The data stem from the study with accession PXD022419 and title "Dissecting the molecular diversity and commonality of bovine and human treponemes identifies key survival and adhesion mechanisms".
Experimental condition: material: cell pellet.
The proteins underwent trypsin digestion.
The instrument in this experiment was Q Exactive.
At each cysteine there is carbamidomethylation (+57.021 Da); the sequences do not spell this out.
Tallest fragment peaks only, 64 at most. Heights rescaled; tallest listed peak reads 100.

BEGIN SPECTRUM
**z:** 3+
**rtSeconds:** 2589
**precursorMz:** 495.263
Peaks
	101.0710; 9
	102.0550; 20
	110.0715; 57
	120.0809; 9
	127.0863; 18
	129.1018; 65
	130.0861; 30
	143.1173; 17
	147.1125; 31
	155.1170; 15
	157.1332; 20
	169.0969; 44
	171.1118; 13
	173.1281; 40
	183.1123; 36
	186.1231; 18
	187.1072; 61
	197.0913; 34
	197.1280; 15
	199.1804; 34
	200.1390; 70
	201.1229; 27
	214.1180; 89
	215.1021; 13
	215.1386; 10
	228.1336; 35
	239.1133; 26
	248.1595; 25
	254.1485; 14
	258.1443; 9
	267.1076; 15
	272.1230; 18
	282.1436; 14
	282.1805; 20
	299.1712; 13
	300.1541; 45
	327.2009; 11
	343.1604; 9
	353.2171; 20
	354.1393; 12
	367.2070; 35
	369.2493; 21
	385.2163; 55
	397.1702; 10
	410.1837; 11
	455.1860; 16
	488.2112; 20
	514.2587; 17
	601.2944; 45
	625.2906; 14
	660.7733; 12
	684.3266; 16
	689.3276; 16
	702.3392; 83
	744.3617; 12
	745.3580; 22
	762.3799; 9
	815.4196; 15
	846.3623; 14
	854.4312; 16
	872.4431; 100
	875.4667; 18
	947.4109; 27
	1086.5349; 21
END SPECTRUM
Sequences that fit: {"VNLADVGLTSEHTK": "high, 99%"}
Molecular formula: C63H106N18O23
Bonds covered: 11 of 13
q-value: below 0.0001
Source protein: Flagellar assembly protein FliH (HMPREF9195_02250, A0AA87TE16)
Fragment ions: y1 at 147.1125, y2 at 248.1595, y3 at 385.2163, y4 at 514.2587, y5 at 601.2944, y6 at 702.3392, y7 at 815.4196, y8 at 872.4431, y10 at 1086.5349, b2 at 214.1180, b3 at 327.2009, y1-H2O at 129.1018, y1-NH3 at 130.0861, y3-H2O at 367.2070, y6-H2O at 684.3266, y6-NH3(2+) at 343.1604, y8-H2O at 854.4312, b2-NH3 at 197.0913, a2 at 186.1231, internal GL-CO at 143.1173, internal GL at 171.1118, internal DV-CO at 187.1072, internal LT-H2O at 197.1280, internal NL-CO at 200.1390, internal DV at 215.1021, internal LT at 215.1386, internal NL at 228.1336, internal HT at 239.1133, internal EH at 267.1076, internal DVG at 272.1230, internal NLA at 299.1712, internal LAD at 300.1541, internal SEH at 354.1393, internal TSEH at 455.1860, immonium E at 102.0550, immonium H at 110.0715